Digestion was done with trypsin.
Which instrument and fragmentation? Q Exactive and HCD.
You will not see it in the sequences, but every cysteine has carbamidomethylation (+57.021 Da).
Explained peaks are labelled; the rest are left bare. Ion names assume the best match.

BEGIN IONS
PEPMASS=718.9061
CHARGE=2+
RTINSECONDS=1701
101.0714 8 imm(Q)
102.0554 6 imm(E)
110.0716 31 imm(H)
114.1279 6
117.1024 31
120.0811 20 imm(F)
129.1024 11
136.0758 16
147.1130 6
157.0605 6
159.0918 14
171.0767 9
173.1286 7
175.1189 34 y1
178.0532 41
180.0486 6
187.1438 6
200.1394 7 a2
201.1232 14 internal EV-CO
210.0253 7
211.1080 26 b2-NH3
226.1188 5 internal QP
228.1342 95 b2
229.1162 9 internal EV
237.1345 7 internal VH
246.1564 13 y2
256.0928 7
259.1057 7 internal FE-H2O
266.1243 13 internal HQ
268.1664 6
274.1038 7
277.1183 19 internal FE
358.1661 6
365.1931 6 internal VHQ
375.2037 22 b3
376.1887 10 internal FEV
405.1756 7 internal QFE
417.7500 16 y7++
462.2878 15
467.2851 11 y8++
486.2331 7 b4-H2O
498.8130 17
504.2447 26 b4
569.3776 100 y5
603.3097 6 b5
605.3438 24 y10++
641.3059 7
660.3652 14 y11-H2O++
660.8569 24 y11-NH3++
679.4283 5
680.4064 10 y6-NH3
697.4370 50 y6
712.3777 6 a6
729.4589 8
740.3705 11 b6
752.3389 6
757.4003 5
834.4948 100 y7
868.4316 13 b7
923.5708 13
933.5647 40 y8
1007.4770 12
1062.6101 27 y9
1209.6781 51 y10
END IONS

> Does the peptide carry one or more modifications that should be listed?
Nope.

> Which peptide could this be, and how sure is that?
VQFEVHQPLIAR 0.99

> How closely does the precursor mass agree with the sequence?
The computed m/z is 718.9041; the error is therefore +2.8 ppm.

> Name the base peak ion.
Peak at m/z 569.3776, assigned y5: the last 5 residues (PLIAR), charge 1+.

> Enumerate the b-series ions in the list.
b2, b3, b4, b5, b6 and b7.

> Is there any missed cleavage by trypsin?
No, none.